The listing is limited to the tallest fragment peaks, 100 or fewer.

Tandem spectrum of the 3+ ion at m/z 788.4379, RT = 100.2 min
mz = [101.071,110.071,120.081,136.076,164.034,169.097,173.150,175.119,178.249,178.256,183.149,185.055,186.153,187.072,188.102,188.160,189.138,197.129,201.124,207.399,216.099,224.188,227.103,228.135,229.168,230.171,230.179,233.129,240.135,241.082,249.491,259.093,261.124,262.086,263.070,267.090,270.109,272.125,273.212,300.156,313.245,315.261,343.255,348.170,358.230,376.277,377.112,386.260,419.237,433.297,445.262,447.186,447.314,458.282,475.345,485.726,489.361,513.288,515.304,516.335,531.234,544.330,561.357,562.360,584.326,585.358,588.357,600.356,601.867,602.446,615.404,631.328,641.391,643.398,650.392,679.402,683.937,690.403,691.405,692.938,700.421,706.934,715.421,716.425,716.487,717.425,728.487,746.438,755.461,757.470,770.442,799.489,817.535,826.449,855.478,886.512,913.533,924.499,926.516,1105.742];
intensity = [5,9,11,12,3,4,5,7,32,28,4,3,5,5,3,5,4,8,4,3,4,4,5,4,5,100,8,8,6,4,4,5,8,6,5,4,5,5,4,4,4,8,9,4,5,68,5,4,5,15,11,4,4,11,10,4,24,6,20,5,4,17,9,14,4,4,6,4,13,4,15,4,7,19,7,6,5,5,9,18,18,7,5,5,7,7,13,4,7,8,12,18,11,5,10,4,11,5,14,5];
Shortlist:
* (tmt)-QSVVGVNM(ox)DEEITNLIK(tmt) (prob. 99%)
Mods: a TMT 6/10/11-plex tag on the N-terminus, oxidation on M8 and a TMT 6/10/11-plex tag on K17
Formula: C96[13C]8H177N23[15N]2O34S
Calculated mass: 2362.2820 Da
Error: +4.2 ppm
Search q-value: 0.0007
Protein match: Flagellar hook-associated protein 1 (flgK, B8FTW0)
Location: 537-553
Taxon: Desulfitobacterium hafniense
Measured neutral mass: 2362.292 Da
Residues whose order the peaks leave open: M8-I12
Assigned peaks: 230.171 [intact tag]; 376.277 [y1]; 489.361 [y2]; 643.398 [b4]; 700.421 [b5]; 799.489 [b6]; 544.330 [b3]; 615.404 [a4]; 913.533 [b7]; 445.262 [b2]; 817.535 [y5]; 716.487 [y4]; 516.335 [a3]; 358.230 [b1]; 101.071 [imm Q]; 377.112 [internal NM(ox)D]; 602.446 [y3]

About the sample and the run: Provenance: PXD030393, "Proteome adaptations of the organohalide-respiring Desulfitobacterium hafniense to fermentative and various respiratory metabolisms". The sample is from Desulfitobacterium hafniense DCB-2. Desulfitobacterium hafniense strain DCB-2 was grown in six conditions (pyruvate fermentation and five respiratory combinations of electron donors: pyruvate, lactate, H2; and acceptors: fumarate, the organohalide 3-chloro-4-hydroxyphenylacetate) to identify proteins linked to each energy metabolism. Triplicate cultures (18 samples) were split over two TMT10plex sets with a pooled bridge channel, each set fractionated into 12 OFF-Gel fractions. Sample conditions: strain: DCB-2; material: cells; extract: OFF-Gel peptide fraction; fraction: 01. Protease used: trypsin. The mass spectrometer used was Orbitrap Fusion Lumos, with HCD as the fragmentation method.